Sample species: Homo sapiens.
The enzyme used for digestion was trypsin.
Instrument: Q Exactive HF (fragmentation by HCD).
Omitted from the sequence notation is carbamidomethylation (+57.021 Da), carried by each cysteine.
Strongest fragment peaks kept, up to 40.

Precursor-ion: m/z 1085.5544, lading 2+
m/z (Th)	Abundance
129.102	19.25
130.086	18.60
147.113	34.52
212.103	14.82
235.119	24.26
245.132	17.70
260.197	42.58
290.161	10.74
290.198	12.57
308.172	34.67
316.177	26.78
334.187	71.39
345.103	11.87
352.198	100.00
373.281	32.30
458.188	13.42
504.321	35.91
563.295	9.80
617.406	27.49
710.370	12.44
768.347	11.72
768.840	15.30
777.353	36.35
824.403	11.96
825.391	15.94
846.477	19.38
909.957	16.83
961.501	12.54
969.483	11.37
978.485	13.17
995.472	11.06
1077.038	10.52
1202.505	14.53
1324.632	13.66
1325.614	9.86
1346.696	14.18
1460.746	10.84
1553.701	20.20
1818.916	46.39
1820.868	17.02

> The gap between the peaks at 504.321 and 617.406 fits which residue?
It works out to 113.085, which fits leucine or isoleucine (L/I) (residue mass 113.084).

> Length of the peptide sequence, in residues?
19 residues long.

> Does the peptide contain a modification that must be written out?
No, nothing to report.

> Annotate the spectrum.
129.102,y1-H2O
130.086,y1-NH3
147.113,y1
212.103,internal PN
235.119,internal HP
245.132,internal IM
260.197,y2
334.187,b3-H2O
345.103,internal DND
352.198,b3
373.281,y3
458.188,internal LDND
504.321,y4
563.295,b5
617.406,y5
710.370,b6
768.347,b14-H2O²⁺
768.840,b14-NH3²⁺
777.353,b14²⁺
824.403,b7
825.391,b15-NH3²⁺
846.477,y7
909.957,y16²⁺
961.501,y8
969.483,y17-H2O²⁺
978.485,y17²⁺
995.472,b9
1077.038,precursor-NH3²⁺
1324.632,b12
1346.696,y12
1460.746,y13
1553.701,b14
1818.916,y16

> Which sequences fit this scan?
  ITHPNFNGNTLDNDIMLIK | 99%

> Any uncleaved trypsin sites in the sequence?
It has none.

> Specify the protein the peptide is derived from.
Trypsin (P00761, Sus scrofa), residues 79 to 97.

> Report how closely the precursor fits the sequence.
Expected m/z 1085.5517; deviation +2.5 ppm.

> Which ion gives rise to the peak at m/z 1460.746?
mz=1460.746; ion=y13; description=the last 13 residues (NGNTLDNDIMLIK), charge 1+